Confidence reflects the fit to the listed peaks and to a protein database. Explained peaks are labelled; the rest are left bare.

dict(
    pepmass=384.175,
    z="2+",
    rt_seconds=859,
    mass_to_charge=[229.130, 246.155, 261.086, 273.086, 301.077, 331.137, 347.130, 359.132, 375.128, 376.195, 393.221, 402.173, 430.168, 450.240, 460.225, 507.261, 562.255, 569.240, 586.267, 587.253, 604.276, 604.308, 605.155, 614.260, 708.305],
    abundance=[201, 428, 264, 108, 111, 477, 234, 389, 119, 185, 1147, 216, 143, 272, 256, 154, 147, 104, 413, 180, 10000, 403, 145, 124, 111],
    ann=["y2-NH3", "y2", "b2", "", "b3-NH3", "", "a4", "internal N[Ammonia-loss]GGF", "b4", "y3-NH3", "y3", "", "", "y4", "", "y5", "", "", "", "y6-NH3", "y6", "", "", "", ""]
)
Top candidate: YN[Ammonia-loss]GGFAR (75%) or anything else (25%)

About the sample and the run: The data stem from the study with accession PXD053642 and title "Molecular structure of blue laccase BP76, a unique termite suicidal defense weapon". The sample under study is from Neocapritermes taracua. The sample: material: purified blue laccase BP76 protein; extract: LysC and trypsin digest. Digestion of the proteins employed trypsin. What were the spectra measured on? timsTOF SCP.